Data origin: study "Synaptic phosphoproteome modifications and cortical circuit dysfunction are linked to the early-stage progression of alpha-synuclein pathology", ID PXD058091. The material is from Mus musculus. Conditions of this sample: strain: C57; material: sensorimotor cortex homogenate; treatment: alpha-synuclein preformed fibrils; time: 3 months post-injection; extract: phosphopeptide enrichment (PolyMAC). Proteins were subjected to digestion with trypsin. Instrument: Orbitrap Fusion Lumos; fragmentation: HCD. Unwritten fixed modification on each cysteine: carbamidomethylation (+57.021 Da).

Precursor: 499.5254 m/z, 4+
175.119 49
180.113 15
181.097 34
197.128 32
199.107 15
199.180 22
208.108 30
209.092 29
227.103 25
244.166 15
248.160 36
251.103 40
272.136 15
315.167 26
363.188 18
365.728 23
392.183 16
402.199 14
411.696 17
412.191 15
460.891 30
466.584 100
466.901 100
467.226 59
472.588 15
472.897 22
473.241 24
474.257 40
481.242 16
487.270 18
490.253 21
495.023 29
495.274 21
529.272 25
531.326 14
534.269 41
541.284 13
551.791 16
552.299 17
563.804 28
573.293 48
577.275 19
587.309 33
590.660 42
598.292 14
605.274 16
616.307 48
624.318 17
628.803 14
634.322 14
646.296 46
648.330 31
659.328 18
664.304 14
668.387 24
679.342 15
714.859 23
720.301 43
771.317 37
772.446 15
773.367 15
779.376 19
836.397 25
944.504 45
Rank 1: QPPESLKLEAGDKKPETK - 90%
Mods: none
Elemental formula: C87H147N23O30
Precursor error: +2.0 ppm
Share of listed intensity explained: 19%
Cleavages seen: 7 of 17
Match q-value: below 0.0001
Protein match: NADH dehydrogenase [ubiquinone] iron-sulfur protein 3, mitochondrial (Ndufs3, Q9DCT2)
Residues: 246-263
Peak labels: b2-H2O 208.108 | b2-NH3 209.092 | y2 248.160 | y6++ 365.728 | y4 474.257 | y9++ 487.270 | parent-H2O++++ 495.023 | parent-NH3++++ 495.274 | y10++ 551.791 | y16+++ 590.660 | b12-H2O++ 624.318 | b6-H2O 634.322 | y14++ 772.446